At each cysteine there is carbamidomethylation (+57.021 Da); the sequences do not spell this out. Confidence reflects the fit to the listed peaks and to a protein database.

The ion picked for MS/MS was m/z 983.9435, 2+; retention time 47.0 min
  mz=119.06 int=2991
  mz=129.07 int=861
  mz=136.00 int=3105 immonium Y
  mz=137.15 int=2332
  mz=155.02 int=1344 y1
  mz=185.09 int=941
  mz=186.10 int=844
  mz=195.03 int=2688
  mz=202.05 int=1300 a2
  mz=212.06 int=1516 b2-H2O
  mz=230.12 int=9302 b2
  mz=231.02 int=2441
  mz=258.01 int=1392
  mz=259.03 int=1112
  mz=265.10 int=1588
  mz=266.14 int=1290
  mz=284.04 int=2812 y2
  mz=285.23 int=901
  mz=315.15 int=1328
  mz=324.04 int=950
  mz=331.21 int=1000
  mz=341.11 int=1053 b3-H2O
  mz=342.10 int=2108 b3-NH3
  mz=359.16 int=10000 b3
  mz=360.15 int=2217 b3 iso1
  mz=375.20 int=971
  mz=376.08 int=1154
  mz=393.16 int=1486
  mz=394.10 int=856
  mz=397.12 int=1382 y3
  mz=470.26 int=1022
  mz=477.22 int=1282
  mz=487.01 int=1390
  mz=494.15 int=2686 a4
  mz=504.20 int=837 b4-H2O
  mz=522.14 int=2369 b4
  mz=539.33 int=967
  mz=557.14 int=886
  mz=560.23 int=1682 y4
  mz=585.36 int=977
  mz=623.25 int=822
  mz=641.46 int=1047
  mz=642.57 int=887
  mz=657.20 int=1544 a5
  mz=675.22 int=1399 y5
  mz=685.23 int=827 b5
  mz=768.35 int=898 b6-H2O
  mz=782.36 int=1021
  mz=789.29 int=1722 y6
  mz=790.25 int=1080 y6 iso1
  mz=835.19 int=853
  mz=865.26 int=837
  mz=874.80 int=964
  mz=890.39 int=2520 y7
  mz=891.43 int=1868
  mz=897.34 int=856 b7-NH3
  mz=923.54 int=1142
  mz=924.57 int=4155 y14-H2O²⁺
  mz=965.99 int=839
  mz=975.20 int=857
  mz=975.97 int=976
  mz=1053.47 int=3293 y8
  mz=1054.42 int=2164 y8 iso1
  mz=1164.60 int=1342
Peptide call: TQEYYTQYTNDYLEK[Label:13C(6)15N(2)] [high]
Modifications: a heavy SILAC label on K15; Elemental formula: C82[13C]6H123N17[15N]2O32; Calculated mass: 1965.8724 Da; Matched intensity: 58%; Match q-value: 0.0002; Taxon: Saccharomyces cerevisiae; Residues the ladder does not order: T1-Q2, T6-Q7

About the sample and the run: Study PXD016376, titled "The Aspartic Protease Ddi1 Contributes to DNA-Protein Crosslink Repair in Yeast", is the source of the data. The sample derives from Saccharomyces cerevisiae. The sample: material: chromatin fraction. Peptides were produced with trypsin as the protease. Fragmentation was carried out by HCD, with Orbitrap Fusion as the instrument. Low-resolution MS/MS; allow 0.5 m/z on fragment masses.